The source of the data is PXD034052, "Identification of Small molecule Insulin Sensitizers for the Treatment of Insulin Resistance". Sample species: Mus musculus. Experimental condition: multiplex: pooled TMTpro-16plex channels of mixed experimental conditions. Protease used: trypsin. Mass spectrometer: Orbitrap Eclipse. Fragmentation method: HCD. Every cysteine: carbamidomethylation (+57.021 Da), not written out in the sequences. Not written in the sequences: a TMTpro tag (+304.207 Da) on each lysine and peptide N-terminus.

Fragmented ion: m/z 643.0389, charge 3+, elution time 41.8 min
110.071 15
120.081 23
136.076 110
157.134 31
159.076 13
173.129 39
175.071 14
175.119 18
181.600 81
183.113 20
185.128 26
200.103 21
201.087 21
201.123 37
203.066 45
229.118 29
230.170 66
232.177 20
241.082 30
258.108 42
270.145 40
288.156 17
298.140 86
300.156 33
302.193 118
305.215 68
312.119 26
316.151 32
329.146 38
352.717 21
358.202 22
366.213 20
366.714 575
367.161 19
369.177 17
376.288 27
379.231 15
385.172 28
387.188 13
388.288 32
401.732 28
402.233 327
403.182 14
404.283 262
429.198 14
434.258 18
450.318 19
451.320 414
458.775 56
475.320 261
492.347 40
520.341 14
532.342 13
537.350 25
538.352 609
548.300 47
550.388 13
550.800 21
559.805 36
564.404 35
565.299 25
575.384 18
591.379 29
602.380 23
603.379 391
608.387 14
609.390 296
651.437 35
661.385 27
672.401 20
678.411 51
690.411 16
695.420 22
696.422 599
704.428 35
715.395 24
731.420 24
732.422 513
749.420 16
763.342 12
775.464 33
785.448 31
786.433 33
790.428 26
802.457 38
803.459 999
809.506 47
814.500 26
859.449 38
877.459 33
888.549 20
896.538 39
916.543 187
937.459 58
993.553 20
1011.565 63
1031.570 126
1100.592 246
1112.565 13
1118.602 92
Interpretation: VAQEAIDSLSASK [very high]
Calculated mass: 1926.0919 Da | Backbone bonds with an ion: 12 of 12 | Order not fixed by the main ion series: none
Assignments: 157.134 [int. AI-CO], 159.076 [int. SA], 173.129 [int. SL-CO], 175.071 [int. DS-CO], 183.113 [int. SL-H2O], 185.128 [int. AI], 200.103 [int. AQ], 201.087 [int. EA], 201.123 [int. SL], 203.066 [int. DS], 229.118 [int. ID], 258.108 [int. QE], 270.145 [int. SLS-H2O], 288.156 [int. SLS], 298.140 [int. IDS-H2O], 300.156 [int. AID], 305.215 [whole tag], 316.151 [int. IDS], 329.146 [int. AQE], 376.288 [a1], 387.188 [int. AIDS], 403.182 [int. DSLS], 404.283 [b1], 429.198 [int. EAID], 451.320 [y1], 475.320 [b2], 520.341 [y2-H2O], 538.352 [y2], 575.384 [a3], 591.379 [y3-H2O], 603.379 [b3], 609.390 [y3], 678.411 [y4-H2O], 696.422 [y4], 704.428 [a4], 715.395 [b4-NH3], 732.422 [b4], 775.464 [a5], 785.448 [b5-H2O], 786.433 [b5-NH3], 803.459 [b5], 809.506 [y5], 888.549 [a6], 896.538 [y6], 916.543 [b6], 993.553 [y7-H2O], 1011.565 [y7], 1031.570 [b7], 1100.592 [b8-H2O], 1118.602 [b8]